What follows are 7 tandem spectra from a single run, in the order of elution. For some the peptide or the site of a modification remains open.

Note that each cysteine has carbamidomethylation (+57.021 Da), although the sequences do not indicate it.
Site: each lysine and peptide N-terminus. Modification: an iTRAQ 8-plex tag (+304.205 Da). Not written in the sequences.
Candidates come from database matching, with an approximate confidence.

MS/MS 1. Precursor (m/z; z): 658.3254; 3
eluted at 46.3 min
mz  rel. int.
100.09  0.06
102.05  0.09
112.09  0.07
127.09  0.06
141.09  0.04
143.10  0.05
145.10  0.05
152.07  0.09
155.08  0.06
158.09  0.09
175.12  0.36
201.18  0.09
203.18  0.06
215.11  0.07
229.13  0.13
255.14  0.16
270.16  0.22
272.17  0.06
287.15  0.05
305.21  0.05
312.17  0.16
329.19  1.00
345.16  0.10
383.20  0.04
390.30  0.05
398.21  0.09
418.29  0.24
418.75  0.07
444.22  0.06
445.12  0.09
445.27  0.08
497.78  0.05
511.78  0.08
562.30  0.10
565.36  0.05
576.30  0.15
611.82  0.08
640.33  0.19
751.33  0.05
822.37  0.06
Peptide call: no reliable match

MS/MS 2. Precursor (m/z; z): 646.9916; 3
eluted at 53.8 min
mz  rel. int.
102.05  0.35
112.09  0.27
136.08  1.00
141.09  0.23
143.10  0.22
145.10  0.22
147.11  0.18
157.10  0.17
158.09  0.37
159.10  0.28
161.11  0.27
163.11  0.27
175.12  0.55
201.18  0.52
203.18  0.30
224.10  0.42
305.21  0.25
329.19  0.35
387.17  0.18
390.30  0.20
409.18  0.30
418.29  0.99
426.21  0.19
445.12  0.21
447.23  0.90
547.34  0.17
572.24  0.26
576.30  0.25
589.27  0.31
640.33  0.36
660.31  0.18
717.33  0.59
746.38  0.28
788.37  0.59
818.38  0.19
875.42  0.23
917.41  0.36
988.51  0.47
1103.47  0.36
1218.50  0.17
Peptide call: IFRDGEEAGAYD[Dehydrated]GPR
Match confidence: 0.90
Lower-ranked matches: none close
Calculated monoisotopic mass: 1937.9538 Da
Order not shown by the fragments: F2-R3, G5-E6, G13-P14
Matched peaks: y1+ 175.12 | y3+ 329.19 | y4+ 426.21 | y5+ 589.27 | y6+ 660.31 | y7+ 717.33 | y8+ 788.37 | y9+ 917.41 | y11+ 1103.47 | y12+ 1218.50 | b1+ 418.29 | b7++ 576.30 | b9++ 640.33 | y1-NH3+ 158.09 | y4-NH3+ 409.18 | y5-NH3+ 572.24 | a1+ 390.30 | imm E 102.05 | imm R-NH3 112.09 | imm Y 136.08 | tag ion 305.21

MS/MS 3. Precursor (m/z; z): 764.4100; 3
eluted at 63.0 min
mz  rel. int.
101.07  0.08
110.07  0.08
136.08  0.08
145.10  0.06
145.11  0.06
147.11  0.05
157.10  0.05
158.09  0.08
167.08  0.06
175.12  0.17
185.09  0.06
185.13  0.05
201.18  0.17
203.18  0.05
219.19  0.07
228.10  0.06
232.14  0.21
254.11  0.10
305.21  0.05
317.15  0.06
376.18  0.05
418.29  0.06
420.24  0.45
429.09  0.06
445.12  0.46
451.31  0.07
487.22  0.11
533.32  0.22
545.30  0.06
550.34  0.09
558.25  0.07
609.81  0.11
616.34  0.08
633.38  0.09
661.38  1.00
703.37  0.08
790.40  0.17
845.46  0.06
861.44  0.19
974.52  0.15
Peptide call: DLQPSSSQAVLASSAALEGR
Match confidence: 0.99
Lower-ranked matches: none close
Calculated monoisotopic mass: 2290.2072 Da
Order not shown by the fragments: P4-S5, S6-V10, A16-E18
Matched peaks: y1+ 175.12 | y2+ 232.14 | y5+ 545.30 | y6+ 616.34 | y7+ 703.37 | y8+ 790.40 | y9+ 861.44 | y10+ 974.52 | b1+ 420.24 | b2+ 533.32 | b3+ 661.38 | b5+ 845.46 | y1-NH3+ 158.09 | a3+ 633.38 | int(PS-CO) 157.10 | int(PS-H2O) 167.08 | int(PS) 185.09 | int(LA) 185.13 | int(ASSA) 317.15 | int(PSSSQ) 487.22 | int(PSSSQA) 558.25 | imm Q 101.07 | tag ion 305.21

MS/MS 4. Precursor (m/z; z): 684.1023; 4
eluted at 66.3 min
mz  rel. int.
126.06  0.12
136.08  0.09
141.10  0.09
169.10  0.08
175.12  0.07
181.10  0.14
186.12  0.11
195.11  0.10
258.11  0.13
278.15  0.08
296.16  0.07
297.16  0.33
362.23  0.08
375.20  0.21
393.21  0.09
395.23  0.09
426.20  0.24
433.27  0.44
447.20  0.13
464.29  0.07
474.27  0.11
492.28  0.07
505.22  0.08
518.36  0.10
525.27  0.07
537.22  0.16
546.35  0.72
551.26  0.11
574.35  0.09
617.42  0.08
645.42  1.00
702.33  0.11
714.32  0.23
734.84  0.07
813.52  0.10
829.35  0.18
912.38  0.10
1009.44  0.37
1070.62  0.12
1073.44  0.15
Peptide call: GAIVPAQEVPPPTVPM[Oxidation]DYSW[Dioxidation]AR
Match confidence: 0.70
Lower-ranked matches: GAIVPAQEVPPPTVP[Oxidation]MDYSW[Dioxidation]AR [0.15]
Localization is not certain.
Matched peaks (first sequence): y1+ 175.12 | y4+ 551.26 | y5+ 714.32 | y6+ 829.35 | y8+ 1073.44 | y8++ 537.22 | b1+ 362.23 | b2+ 433.27 | b3+ 546.35 | b4+ 645.42 | b6+ 813.52 | b8+ 1070.62 | y3-NH3+ 447.20 | y7-CH4SO+ 912.38 | y8-CH4SO+ 1009.44 | y8-CH4SO++ 505.22 | a3+ 518.36 | a4+ 617.42 | int(PA-CO) 141.10 | int(PA) 169.10 | int(PP) 195.11 | int(QE) 258.11 | int(PPT-H2O) 278.15 | int(PPT) 296.16 | int(PAQ) 297.16 | int(PPPT) 393.21 | int(PPTV) 395.23 | int(PAQE) 426.20 | int(PPPTV) 492.28 | int(PAQEV) 525.27 | imm Y 136.08

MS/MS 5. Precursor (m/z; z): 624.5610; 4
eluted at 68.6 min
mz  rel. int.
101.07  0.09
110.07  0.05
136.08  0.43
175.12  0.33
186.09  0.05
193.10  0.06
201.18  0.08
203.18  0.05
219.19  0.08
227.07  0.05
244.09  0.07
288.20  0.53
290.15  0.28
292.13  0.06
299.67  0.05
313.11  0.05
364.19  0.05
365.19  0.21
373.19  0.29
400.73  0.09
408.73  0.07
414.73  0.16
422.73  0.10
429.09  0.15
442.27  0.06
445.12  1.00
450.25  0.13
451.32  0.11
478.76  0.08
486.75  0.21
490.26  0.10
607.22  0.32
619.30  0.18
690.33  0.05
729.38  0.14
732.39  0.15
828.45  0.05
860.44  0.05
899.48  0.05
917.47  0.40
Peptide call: unknown

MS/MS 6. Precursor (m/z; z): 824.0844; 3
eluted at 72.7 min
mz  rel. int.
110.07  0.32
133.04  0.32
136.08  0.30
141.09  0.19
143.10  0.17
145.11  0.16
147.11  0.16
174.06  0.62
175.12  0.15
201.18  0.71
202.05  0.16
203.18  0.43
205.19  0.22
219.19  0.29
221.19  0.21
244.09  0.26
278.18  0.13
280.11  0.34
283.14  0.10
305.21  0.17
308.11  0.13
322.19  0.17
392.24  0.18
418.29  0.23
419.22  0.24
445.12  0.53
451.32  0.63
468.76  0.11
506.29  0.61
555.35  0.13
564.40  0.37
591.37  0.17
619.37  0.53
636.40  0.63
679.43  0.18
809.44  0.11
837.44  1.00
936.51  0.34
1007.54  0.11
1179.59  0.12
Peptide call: SNIW[Dioxidation]VAGDAACFYDIK
Match confidence: 0.90
Lower-ranked matches: none close
Calculated monoisotopic mass: 2469.2460 Da
Order not shown by the fragments: G7-D8, A9-Y13
Matched peaks: y1+ 451.32 | y2+ 564.40 | y3+ 679.43 | b1+ 392.24 | b2+ 506.29 | b3+ 619.37 | b4+ 837.44 | b5+ 936.51 | b6+ 1007.54 | b8+ 1179.59 | a3+ 591.37 | a4+ 809.44 | int(AGD) 244.09 | imm C(cam) 133.04 | imm Y 136.08 | tag ion 305.21

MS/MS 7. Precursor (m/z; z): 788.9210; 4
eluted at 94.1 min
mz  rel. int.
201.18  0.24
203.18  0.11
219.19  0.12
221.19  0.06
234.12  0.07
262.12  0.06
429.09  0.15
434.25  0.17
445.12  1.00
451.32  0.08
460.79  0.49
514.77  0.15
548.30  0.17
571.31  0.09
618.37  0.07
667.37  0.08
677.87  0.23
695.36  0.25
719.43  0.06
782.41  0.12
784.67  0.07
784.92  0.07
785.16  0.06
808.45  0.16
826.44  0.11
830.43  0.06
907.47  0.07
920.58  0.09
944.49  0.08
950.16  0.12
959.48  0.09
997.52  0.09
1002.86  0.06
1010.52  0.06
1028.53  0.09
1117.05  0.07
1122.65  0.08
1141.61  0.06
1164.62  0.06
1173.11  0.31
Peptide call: unidentified

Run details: Species sampled: Rattus rattus. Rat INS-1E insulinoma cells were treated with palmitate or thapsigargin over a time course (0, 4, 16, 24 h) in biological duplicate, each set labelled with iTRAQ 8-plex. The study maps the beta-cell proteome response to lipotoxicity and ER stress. Sample conditions: material: INS-1E insulinoma cells; strain: INS-1E. The protease used was trypsin. MS/MS on LTQ Orbitrap Velos, fragmentation by HCD.